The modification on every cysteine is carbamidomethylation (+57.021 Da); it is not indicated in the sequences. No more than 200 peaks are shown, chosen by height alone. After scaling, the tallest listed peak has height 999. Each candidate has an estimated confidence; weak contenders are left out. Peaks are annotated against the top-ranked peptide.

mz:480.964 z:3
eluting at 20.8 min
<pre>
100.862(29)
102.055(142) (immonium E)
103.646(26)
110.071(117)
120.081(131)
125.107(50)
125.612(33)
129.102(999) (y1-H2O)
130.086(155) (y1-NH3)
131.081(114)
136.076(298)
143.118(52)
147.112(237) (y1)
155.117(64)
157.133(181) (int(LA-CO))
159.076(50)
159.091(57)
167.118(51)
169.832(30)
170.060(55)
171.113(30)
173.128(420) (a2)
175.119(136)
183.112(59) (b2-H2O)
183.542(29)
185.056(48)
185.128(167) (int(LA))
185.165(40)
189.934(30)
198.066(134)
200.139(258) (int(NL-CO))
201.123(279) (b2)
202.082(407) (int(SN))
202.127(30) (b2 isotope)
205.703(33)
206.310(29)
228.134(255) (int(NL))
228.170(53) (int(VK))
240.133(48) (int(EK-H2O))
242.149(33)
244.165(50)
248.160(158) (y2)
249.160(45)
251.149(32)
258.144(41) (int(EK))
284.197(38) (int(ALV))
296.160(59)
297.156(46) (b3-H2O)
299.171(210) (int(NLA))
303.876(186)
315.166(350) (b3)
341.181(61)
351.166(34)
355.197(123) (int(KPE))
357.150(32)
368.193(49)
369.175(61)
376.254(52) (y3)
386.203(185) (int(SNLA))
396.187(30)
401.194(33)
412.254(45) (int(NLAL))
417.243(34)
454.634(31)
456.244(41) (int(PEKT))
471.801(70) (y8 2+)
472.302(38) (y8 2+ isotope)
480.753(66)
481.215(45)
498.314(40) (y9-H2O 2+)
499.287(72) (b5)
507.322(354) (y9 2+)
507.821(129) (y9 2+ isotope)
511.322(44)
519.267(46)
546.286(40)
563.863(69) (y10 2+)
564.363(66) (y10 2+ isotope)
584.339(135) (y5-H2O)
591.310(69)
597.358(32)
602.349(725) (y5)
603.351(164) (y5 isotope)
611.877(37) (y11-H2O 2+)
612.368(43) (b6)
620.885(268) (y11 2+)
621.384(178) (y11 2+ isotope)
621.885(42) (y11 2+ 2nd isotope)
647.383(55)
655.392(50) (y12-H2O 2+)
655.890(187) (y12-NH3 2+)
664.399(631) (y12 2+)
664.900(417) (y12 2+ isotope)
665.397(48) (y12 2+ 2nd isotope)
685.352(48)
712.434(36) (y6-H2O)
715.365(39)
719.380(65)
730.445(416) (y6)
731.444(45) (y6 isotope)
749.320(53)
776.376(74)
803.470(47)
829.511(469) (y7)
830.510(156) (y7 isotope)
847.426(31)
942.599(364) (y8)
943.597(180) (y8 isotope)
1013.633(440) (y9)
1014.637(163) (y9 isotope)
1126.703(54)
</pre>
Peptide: LSNLALVKPEKTK
Confidence: 0.99
Matched intensity: 77% | Source protein: Programmed cell death protein 5 (PDCD5, O14737) | Position in protein: 56-68 | Protein's organism: Homo sapiens | Precursor neutral mass: 1439.870 Da

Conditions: Organism of origin: Homo sapiens. The sample: material: right atrium biopsy; clinical group: mitral valve regurgitation; fraction: 5. For digestion, trypsin was used. MS2 spectra: HCD, acquired on Q Exactive.